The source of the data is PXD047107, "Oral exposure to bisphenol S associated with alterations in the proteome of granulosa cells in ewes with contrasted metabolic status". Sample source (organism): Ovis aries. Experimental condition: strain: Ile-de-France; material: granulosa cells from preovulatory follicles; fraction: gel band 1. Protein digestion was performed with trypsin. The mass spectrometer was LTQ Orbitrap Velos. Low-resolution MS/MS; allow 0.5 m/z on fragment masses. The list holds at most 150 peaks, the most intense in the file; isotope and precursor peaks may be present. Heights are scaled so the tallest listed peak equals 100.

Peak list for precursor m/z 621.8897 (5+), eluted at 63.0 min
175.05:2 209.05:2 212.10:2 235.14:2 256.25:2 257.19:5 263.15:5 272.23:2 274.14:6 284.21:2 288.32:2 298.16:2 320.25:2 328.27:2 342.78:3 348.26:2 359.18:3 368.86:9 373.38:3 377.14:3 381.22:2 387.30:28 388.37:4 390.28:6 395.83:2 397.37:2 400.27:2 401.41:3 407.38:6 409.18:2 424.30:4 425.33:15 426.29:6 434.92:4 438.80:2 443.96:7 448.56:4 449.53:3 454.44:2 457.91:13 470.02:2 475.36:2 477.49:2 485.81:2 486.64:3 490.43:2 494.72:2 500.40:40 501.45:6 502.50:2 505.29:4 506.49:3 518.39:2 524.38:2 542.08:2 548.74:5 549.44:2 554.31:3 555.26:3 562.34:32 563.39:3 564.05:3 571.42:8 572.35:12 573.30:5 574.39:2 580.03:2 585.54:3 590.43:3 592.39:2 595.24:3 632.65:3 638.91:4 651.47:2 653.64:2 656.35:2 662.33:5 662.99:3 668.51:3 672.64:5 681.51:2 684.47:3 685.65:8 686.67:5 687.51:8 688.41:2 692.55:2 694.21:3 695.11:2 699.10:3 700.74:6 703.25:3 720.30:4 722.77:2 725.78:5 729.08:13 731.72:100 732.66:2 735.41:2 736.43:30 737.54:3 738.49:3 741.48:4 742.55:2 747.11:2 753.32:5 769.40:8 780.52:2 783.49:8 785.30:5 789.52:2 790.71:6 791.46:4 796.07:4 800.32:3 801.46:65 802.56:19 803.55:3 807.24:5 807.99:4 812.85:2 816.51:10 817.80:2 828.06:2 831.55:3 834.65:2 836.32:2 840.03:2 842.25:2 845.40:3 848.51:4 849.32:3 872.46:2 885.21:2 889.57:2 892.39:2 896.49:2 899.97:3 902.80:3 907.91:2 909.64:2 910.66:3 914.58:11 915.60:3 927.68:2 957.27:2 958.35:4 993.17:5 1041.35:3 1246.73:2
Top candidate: HSTVFDNLPNPDDRKDYELLC(pam)GDNTR (90%)
PTMs: propionamide on C21; Molecular formula: C131H201N39O47S; Monoisotopic mass: 3104.4258 Da; Intensity explained: 44%; Cleavages seen: 10 of 25; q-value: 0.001
Assigned peaks:
y3	390.28
y4	505.29
y5	562.34
y6	736.43
y6^2	368.86
y11^2	685.65
y18^3	731.72
b4	425.33
b5	572.35
b6	687.51
b7	801.46
b8	914.58
b8^2	457.91
b7-H2O	783.49
b4 13C	426.29
b5 13C	573.30
b6 13C	688.41
y6 13C	737.54
b7 13C	802.56
b8 13C	915.60